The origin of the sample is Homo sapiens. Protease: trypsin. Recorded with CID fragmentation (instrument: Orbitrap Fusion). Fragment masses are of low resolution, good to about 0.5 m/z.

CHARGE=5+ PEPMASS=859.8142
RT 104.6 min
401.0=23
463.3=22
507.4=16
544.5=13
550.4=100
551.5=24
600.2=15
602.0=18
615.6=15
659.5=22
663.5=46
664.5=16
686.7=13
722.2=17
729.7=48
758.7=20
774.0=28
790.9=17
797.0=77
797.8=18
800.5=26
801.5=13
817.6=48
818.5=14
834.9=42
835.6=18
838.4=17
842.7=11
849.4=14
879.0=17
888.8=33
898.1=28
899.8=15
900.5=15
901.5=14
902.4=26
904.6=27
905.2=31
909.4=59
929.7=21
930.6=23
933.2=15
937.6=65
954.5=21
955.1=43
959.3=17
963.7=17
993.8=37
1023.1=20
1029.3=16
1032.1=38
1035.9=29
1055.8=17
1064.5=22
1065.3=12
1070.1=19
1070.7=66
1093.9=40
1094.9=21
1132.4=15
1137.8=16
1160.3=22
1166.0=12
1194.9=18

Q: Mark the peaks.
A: 463.3 y2 +SK[+229.1629]; 550.4 y3 +S; 663.5 y4 +L; 800.5 y5 +H; 401.0 y5(2+); 544.5 y7(2+) +WT; 602.0 y8(2+) +D; 659.5 y9(2+) +D; 774.0 y12(2+) +GGD; 817.6 y13(2+) +S; 1055.8 y17(2+); 507.4 b5(2+); 615.6 b7(2+) +SE; 722.2 b9(2+) +GR; 899.8 b12(2+) +PEE; 963.7 b13(2+) +Q; 1029.3 b14(2+) +M; 1093.9 b15(2+) +E; 1194.9 b17(2+) +SD; 797.0 b17(3+); 993.8 b23(3+); 1032.1 b24(3+) +D; 834.9 b18(3+) or b11(2+); 551.5 y3 iso1; 664.5 y4 iso1; 801.5 y5 iso1

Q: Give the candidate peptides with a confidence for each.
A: [+229.1629]-K[+229.1629]IALESEGRPEEQMESDNC[+57.0215]SGGDDDWTHLSSK[+229.1629] [0.99]

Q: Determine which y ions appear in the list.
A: y2, y3, y4, y5, y7, y8, y9, y12, y13 and y17.

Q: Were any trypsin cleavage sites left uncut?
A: It contains 1, located after K1.